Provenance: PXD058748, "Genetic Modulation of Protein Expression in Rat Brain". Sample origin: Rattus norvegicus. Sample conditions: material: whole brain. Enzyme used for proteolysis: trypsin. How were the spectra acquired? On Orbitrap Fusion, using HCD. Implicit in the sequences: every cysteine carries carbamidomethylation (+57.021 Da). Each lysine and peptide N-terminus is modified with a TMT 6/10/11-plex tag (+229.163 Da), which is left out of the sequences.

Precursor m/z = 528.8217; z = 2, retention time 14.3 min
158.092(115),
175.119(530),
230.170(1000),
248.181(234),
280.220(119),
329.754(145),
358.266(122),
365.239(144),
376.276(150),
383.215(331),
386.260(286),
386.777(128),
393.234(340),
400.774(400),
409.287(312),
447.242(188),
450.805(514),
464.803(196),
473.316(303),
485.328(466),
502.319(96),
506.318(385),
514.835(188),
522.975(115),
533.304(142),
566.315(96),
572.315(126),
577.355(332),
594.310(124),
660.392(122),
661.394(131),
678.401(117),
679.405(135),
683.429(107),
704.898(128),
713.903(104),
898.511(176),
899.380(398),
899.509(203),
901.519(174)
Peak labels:
ion	m/z
y1-NH3	158.092
y1	175.119
whole tag	230.170
a2	358.266
b2	386.260
b3	485.328
y5	572.315
b5	683.429
Hits:
1) GVVPTAQR, 99%
Monoisotopic mass: 1055.6290 Da
Error: -0.2 ppm
Bonds covered: 4 of 7
From protein: Solute carrier family 25 member 14 (Slc25a14, A0A8I6A296)
Position in protein: 218-225
Neutral mass: 1055.629 Da